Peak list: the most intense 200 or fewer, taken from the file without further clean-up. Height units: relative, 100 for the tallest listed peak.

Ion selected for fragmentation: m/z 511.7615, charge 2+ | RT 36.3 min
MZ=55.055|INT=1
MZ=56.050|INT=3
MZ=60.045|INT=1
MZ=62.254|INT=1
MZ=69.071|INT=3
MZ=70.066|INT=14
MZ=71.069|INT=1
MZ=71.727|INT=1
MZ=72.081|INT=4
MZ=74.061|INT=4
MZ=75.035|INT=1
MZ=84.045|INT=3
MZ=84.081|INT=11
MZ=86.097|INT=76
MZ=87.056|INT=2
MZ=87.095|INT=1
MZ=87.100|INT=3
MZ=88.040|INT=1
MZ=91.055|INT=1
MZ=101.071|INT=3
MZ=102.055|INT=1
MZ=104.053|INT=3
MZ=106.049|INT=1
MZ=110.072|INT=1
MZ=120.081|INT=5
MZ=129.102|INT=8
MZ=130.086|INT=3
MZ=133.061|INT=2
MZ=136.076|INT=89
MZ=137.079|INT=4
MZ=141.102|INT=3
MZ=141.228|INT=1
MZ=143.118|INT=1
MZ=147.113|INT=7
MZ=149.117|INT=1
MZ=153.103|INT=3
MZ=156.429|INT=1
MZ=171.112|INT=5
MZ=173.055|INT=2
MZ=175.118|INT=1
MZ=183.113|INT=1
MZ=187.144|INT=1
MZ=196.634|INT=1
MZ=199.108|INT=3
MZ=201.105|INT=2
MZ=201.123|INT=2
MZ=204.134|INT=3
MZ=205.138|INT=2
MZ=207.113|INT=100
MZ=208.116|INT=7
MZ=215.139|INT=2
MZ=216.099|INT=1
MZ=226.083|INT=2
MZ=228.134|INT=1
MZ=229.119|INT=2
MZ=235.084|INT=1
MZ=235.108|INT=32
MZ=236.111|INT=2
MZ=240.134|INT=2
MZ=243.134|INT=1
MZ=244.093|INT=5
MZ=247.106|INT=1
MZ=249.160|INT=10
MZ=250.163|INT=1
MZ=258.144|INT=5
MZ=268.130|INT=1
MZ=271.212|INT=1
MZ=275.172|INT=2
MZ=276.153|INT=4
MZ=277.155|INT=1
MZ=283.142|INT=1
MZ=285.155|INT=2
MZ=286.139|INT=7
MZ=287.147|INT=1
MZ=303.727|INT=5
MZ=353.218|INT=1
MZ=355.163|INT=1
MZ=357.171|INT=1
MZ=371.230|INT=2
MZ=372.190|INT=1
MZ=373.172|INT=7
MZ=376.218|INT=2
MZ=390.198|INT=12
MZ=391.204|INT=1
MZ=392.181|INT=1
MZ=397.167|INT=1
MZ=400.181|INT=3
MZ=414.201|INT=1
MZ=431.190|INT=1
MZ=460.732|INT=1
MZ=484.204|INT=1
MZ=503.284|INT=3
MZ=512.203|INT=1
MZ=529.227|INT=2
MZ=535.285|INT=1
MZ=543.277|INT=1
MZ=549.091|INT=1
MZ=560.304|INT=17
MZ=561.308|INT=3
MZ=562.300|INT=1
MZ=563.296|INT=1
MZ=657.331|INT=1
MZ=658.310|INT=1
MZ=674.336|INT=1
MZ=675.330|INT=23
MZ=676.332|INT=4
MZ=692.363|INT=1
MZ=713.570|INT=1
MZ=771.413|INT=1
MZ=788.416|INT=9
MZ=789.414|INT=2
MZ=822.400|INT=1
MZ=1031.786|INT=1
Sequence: AYIDGLNEK
Confidence in the match: 99%
Modified residues: none; Molecular formula: C45H71N11O16; Calculated monoisotopic mass: 1021.5080 Da; Precursor mass error: +0.4 ppm; Intensity explained: 82%; Backbone bonds with an ion: 7 of 8; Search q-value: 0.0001
Interpreted peaks: 84.045 is imm(E-H2O), 84.081 is imm(K-NH3), 86.097 is imm(L/I), 87.056 is imm(N), 87.100 is imm(L/I) 13C, 88.040 is imm(D), 102.055 is imm(E), 129.102 is y1-H2O, 130.086 is y1-NH3, 136.076 is imm(Y), 137.079 is imm(Y) 13C, 143.118 is int. GL-CO, 147.113 is y1, 171.112 is int. GL, 173.055 is int. DG, 201.123 is int. ID-CO, 207.113 is a2, 208.116 is a2 13C, 216.099 is int. NE-CO, 226.083 is int. NE-H2O, 228.134 is int. LN, 229.119 is int. ID, 235.108 is b2, 236.111 is b2 13C, 244.093 is int. NE, 249.160 is int. YI-CO, 250.163 is int. YI-CO 13C, 258.144 is y2-H2O, 276.153 is y2, 277.155 is int. YI, 285.155 is int. GLN, 286.139 is int. IDG, 372.190 is y3-H2O, 373.172 is y3-NH3, 390.198 is y3, 391.204 is y3 13C, 392.181 is int. YID, 400.181 is int. DGLN, 414.201 is int. GLNE, 503.284 is y4, 543.277 is y5-NH3, 560.304 is y5, 561.308 is y5 13C, 658.310 is y6-NH3, 675.330 is y6, 676.332 is y6 13C, 788.416 is y7, 789.414 is y7 13C

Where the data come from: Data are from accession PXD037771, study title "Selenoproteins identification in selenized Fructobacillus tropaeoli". Source species: Fructobacillus tropaeoli. Sample conditions: strain: CRL 2034; material: cell-free extract; medium: MRSf; time: 24 h growth; extract: size-exclusion chromatography selenium peak fraction, trypsin digest. The protease here was trypsin. Fragment spectra were generated by HCD and measured on Q Exactive HF.